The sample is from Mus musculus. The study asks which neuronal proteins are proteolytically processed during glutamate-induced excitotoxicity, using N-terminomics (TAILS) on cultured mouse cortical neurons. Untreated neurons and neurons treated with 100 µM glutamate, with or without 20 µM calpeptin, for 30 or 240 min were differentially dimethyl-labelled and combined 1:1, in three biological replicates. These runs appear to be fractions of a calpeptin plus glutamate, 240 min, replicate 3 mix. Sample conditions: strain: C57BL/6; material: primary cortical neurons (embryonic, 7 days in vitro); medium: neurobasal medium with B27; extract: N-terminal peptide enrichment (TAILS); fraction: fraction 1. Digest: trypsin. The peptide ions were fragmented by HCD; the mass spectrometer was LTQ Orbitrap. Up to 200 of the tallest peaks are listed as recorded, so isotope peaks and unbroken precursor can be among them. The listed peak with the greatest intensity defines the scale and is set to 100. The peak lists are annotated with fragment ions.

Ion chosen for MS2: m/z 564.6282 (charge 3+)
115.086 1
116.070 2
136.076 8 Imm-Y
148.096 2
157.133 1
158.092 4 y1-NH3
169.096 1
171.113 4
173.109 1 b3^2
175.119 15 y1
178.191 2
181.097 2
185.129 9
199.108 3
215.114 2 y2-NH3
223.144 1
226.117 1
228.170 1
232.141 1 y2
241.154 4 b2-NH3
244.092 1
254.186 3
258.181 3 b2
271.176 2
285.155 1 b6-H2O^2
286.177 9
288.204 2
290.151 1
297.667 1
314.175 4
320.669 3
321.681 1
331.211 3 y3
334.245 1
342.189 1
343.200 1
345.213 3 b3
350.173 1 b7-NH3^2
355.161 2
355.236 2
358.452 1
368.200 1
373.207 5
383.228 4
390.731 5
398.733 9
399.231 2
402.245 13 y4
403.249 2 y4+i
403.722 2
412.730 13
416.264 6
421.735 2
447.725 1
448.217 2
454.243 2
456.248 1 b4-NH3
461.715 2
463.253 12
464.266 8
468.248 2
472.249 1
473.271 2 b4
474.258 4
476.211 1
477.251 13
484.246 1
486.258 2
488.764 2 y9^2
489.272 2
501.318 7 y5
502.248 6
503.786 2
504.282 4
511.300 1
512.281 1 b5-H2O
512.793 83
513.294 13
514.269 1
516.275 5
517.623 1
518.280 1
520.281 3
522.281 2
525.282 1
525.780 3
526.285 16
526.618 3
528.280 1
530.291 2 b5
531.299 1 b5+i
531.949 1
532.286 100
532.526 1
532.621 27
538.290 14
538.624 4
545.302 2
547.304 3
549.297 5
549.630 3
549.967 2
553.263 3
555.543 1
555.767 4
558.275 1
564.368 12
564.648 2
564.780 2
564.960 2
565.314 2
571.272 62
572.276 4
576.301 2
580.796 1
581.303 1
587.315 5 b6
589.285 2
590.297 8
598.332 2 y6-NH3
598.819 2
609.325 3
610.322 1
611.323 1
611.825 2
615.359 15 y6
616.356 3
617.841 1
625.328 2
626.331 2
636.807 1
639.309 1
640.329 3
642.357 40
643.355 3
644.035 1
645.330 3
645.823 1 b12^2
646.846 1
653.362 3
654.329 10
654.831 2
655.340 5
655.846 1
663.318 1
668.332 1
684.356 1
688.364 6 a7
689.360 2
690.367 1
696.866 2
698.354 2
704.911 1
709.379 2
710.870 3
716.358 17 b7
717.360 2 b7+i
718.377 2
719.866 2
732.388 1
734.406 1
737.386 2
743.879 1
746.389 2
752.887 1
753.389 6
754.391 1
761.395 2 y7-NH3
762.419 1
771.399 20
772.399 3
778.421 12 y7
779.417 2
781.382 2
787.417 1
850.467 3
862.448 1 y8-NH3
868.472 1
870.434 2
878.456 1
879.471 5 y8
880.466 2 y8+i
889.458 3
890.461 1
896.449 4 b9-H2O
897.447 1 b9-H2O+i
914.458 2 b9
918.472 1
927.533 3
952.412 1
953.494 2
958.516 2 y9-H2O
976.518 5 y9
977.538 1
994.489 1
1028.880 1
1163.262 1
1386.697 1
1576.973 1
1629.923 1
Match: TK[Dimethyl]SQGGEPTYNVAVGR 0.90
Mods: dimethylation on K2; Chemical formula: C72H118N22O25; Mass error: -0.6 ppm; Backbone bonds with an ion: 14 of 15; Protein match: Profilin-2 (Pfn2, Q9JJV2); Residues: 90-105; Species: Mus musculus